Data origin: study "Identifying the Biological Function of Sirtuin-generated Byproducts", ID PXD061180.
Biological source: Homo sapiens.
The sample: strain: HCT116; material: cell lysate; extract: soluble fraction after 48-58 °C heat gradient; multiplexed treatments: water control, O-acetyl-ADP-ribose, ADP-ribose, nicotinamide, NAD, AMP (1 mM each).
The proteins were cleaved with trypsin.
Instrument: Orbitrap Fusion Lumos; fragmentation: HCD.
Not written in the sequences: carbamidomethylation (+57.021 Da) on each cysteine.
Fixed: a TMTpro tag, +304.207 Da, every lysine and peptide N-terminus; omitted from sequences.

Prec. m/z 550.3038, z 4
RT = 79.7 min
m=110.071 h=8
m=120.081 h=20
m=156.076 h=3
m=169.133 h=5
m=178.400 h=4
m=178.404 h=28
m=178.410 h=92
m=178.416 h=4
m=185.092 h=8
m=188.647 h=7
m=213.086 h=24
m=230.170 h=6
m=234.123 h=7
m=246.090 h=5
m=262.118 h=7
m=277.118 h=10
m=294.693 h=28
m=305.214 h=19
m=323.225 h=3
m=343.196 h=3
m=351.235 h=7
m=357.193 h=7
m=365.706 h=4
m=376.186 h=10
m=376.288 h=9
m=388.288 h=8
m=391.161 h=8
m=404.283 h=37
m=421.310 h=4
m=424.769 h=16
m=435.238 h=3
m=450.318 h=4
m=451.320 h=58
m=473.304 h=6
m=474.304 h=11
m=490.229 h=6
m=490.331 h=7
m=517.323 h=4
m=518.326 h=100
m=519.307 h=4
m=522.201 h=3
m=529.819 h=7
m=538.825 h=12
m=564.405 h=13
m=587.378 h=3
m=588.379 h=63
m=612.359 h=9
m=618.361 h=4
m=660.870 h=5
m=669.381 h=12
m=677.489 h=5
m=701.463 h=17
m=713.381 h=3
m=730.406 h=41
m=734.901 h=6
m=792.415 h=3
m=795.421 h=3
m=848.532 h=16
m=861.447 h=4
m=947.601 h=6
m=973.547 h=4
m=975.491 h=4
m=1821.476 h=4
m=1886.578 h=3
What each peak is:
mz,ion
451.320,y1
588.379,y2
294.693,y2++
701.463,y3
351.235,y3++
848.532,y4
424.769,y4++
947.601,y5
474.304,y5++
538.825,y6++
612.359,y7++
669.381,y8++
734.901,y9++
792.415,y10++
404.283,b1
518.326,b2
730.406,b4
861.447,b5
975.491,b6
529.819,y6-H2O++
660.870,y8-NH3++
713.381,b4-NH3
376.288,a1
490.331,a2
587.378,a3
185.092,internal PD-CO
213.086,internal PD
234.123,internal NF-CO
246.090,internal MN
262.118,internal NF
277.118,internal FE
376.186,internal FEV
391.161,internal NFE
490.229,internal NFEV
522.201,internal MNFE
110.071,Imm-H
120.081,Imm-F
305.214,intact tag
Best hit: VNPDMNFEVFIHK
Estimated probability: 99%
PTMs: only the fixed ones | Calculated mass: 2197.1851 Da | Share of listed intensity explained: 72% | Bonds covered: 12 of 12 | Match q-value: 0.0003 | Species: Homo sapiens | Neutral mass: 2197.186 Da | Stretches of unproven order: none